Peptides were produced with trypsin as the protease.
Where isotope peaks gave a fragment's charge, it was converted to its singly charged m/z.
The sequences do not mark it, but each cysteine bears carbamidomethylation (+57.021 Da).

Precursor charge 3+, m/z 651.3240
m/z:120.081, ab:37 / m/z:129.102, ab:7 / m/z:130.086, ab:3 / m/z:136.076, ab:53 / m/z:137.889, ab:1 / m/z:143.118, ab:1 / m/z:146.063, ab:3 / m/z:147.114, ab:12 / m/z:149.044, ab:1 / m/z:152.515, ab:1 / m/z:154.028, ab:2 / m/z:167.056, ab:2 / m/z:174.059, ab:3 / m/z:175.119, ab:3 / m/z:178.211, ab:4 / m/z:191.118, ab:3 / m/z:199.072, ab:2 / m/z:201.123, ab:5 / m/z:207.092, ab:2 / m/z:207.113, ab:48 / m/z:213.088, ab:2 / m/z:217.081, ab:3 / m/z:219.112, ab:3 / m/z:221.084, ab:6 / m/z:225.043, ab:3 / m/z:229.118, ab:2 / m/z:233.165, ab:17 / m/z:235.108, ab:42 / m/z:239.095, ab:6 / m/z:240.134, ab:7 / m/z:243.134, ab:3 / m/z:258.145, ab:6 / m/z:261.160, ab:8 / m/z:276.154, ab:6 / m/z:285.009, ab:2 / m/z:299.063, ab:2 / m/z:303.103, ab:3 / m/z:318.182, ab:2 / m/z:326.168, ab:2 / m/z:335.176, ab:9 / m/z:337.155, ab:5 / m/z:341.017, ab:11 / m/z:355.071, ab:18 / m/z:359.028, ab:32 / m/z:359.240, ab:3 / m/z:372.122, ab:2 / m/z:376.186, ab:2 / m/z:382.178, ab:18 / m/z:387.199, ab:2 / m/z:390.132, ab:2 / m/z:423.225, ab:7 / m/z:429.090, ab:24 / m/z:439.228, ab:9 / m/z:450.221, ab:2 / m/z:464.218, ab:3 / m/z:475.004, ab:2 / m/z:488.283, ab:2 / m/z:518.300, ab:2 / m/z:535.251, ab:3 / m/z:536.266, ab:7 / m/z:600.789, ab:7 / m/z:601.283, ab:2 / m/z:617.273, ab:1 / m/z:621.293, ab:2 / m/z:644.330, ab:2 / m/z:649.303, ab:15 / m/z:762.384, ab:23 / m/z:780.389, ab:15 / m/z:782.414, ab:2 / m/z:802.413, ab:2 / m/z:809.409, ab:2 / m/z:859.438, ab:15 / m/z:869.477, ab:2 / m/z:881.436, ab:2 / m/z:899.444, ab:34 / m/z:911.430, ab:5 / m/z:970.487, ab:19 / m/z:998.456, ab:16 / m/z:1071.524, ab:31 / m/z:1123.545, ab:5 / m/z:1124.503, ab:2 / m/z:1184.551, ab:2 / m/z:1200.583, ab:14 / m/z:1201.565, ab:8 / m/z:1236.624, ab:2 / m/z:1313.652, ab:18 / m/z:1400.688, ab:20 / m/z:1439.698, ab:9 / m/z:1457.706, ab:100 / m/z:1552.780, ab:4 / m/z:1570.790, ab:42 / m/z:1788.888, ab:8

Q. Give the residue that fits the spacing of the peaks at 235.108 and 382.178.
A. They sit 147.070 apart, and that matches phenylalanine (F) (residue mass 147.068).

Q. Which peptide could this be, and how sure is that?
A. YAFLGSLETAHLNAEGMK
Conf.: almost certain

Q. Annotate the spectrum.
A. 120.081 (imm F), 129.102 (y1-H2O), 130.086 (y1-NH3), 136.076 (imm Y), 147.114 (y1), 191.118 (internal AF-CO), 201.123 (internal SL), 207.113 (a2), 219.112 (internal AF), 233.165 (internal FL-CO), 235.108 (b2), 240.134 (internal LGS-H2O), 243.134 (internal LE), 258.145 (internal LGS), 261.160 (internal FL), 318.182 (internal FLG), 335.176 (y3), 382.178 (b3), 450.221 (y8²⁺), 464.218 (y4), 535.251 (y5), 536.266 (y10²⁺), 600.789 (y11²⁺), 621.293 (b6-H2O), 649.303 (y6), 762.384 (y7), 809.409 (b15²⁺), 859.438 (y16²⁺), 881.436 (b8), 899.444 (y8), 970.487 (y9), 1071.524 (y10), 1200.583 (y11), 1313.652 (y12), 1400.688 (y13), 1439.698 (y14-H2O), 1457.706 (y14), 1552.780 (y15-H2O), 1570.790 (y15), 1788.888 (y17)

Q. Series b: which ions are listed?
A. b2, b3, b8 and b15.

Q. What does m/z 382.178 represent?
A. m/z 382.178 is assigned as b3, that is, the first 3 residues (YAF), charge 1+.

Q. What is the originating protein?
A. SFRICE_013297 (SFRICE_013297, A0A2H1VHV1, Spodoptera frugiperda), residues 232 to 249; it is shared, with other genes numbering 2.

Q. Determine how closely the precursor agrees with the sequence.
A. The calculated m/z equals 651.3243; accordingly, the error equals -0.4 ppm.